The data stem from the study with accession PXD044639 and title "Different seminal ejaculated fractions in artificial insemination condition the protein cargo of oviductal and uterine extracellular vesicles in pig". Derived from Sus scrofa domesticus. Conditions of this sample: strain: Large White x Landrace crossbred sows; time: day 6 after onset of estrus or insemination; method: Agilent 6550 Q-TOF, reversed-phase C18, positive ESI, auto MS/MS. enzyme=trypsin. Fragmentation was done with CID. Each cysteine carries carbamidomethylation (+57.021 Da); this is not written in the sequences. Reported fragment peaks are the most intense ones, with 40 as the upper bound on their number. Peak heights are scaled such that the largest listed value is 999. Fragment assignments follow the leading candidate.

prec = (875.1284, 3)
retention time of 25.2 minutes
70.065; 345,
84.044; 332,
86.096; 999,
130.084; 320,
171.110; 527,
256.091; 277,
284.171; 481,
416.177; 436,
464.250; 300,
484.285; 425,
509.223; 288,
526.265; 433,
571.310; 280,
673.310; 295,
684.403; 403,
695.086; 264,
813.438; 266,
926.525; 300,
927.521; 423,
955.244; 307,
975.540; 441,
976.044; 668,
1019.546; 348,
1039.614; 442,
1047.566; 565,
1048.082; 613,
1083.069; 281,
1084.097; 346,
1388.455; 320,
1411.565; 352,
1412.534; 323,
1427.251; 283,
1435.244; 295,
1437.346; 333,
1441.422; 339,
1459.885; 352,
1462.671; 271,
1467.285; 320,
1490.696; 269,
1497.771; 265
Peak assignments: 284.171 = y(2)+ +HK, 484.285 = y(4)+ +SI, 571.310 = y(5)+ +S, 684.403 = y(6)+ +I, 813.438 = y(7)+ +E, 926.525 = y(8)+ +I, 1039.614 = y(9)+ +L, 975.540 = y(18)++, 1047.566 = y(20)++ +GS, 1083.069 = y(21)++ +A, 171.110 = b(2)+ +IG, 673.310 = b(8)+, 130.084 = y(1)-NH3+, 70.065 = imm(P), 84.044 = imm(E-H2O), 86.096 = imm(L/I), 927.521 = y(8)+ isotope, 976.044 = y(18)++ isotope
Sequence: IGESAAGSPVSTELGQVLIEISSIHK picked at isotope +1 (confidence 0.85)
PTMs: none
Chemical formula: C114H192N30O40
Explained intensity: 52%
Bond coverage: 11 of 25
Precursor neutral mass: 2622.363 Da (M+1 peak)
Residues whose order the peaks leave open: I1-G2, E3-A5, G7-S8, P9-V17, S23-I24, H25-K26